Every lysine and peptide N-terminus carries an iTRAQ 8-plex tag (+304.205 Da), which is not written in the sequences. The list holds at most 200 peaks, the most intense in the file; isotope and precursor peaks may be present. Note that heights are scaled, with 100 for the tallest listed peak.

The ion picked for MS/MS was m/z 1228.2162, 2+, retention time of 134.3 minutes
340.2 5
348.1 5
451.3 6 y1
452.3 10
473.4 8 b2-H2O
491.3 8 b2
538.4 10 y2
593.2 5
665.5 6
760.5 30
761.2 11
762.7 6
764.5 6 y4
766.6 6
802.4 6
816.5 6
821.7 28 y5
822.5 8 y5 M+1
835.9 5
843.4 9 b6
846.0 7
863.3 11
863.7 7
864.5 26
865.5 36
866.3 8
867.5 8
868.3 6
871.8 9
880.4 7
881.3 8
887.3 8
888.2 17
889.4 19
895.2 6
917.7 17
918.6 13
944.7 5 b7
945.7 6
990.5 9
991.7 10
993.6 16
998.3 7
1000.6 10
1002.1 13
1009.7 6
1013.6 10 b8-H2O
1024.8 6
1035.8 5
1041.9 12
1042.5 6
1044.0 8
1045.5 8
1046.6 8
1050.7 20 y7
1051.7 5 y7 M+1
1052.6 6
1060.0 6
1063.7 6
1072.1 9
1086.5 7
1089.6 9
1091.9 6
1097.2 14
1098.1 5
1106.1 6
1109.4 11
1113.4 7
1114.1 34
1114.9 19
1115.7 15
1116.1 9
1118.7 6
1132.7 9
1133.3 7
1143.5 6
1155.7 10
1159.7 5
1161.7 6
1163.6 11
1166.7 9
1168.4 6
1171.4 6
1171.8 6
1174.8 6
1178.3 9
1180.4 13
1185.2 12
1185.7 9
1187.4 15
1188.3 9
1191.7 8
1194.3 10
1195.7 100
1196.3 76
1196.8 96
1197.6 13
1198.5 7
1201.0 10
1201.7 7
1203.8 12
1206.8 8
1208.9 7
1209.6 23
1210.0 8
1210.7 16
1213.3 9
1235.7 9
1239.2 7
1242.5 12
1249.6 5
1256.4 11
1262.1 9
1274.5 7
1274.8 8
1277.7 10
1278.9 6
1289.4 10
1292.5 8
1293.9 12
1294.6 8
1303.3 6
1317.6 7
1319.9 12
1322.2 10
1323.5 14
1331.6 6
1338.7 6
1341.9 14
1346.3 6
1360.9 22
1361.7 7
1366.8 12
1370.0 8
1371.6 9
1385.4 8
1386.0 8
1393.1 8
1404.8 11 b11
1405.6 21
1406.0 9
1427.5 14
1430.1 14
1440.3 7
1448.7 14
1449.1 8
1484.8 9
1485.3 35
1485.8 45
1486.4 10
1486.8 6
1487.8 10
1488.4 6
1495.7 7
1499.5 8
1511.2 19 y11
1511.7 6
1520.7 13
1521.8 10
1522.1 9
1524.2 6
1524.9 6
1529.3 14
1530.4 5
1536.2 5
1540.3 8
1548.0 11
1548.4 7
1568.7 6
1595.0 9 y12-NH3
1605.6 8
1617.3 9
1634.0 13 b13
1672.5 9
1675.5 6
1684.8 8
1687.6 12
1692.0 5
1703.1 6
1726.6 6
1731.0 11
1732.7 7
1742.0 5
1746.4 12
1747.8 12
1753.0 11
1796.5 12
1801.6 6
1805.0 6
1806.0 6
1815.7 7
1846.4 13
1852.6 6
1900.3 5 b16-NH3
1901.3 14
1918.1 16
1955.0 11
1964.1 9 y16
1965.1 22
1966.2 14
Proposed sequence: SVPLAATSM(+15.99)LITQGLISK isolated at M+1
Probability: 35%
Close rivals: -
Precursor neutral mass: 2454.418 Da (M+1 peak)

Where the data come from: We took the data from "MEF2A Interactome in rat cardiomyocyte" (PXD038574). The sample material stems from Rattus norvegicus. Sample conditions: strain: Sprague Dawley; material: primary neonatal cardiomyocytes; treatment: anti-Flag immunoprecipitation; medium: DMEM/F12 with 10% fetal bovine serum; mixed conditions: 3 Flag-MEF2A transfected and 3 non-transfected control IPs. The enzyme used for digestion was trypsin. The instrument was Orbitrap Fusion, and the fragmentation method was CID. Expect fragment mass errors of up to 0.5 m/z.